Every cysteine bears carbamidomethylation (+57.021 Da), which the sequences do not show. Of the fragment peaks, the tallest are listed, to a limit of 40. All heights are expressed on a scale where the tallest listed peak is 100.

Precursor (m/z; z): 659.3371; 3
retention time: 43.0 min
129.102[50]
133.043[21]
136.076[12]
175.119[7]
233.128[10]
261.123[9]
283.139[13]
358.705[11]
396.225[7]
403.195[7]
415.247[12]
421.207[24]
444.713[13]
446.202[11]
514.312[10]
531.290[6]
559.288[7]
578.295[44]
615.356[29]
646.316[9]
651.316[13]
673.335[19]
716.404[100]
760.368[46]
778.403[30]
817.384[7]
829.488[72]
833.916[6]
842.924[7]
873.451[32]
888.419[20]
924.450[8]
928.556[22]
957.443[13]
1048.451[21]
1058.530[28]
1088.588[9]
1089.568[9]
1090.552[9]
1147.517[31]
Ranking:
1) KYEPQGNACVITTNRPK | 99%
Calculated mass: 1974.9945 Da; Matched intensity: 67%; Backbone bonds with an ion: 11 of 16; Measured neutral mass: 1974.989 Da
Interpreted peaks: 716.404 (y6); 829.488 (y7); 129.102 (y1-H2O); 1147.517 (b10); 778.403 (y14++); 615.356 (y5); 421.207 (b3); 928.556 (y8); 1048.451 (b9); 133.043 (imm. C(cam)); 888.419 (b8); 444.713 (b8++); 283.139 (internal-PQG); 415.247 (y7++); 136.076 (imm. Y); 358.705 (y6++); 514.312 (y4); 1088.588 (y9); 646.316 (b5); 924.450 (y16++); 817.384 (b7); 842.924 (y15++); 403.195 (b3-H2O); 833.916 (y15-H2O++)

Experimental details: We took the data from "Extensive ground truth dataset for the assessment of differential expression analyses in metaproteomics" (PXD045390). The enzyme used for digestion was trypsin. The instrument was Orbitrap Exploris 480, and the fragmentation method was HCD.